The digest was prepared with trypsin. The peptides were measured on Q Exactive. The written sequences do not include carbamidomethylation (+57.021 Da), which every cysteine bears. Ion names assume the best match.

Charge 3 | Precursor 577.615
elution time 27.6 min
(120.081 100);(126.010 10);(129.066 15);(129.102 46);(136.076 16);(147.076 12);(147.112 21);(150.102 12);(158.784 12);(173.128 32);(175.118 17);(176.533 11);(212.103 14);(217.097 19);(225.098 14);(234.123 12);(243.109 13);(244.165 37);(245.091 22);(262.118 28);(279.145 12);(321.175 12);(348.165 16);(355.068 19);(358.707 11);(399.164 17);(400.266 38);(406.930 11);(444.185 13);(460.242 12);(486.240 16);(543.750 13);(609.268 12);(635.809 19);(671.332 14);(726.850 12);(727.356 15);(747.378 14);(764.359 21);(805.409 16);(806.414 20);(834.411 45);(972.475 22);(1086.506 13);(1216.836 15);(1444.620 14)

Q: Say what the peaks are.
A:
mz,ion
175.118,y1
400.266,y3
747.378,y6
834.411,y7
486.240,y8²⁺
1086.506,y9
543.750,y9²⁺
635.809,y11²⁺
671.332,y12²⁺
262.118,b2
726.850,y13-NH3²⁺
245.091,b2-NH3
444.185,b4-NH3
234.123,a2
225.098,int. HS
243.109,int. NQ
120.081,F immonium
727.356,y13-NH3²⁺+i

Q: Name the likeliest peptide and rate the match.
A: FNQALADHSMTDKPR - 99%

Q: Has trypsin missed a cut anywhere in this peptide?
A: There are none.

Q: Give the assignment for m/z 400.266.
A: The peak at m/z 400.266 is assigned to y3, which represents the last 3 residues (KPR), charge 1+.

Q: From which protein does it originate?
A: SRP receptor subunit alpha (SRPRA, A0A671V717), residues 586 to 600.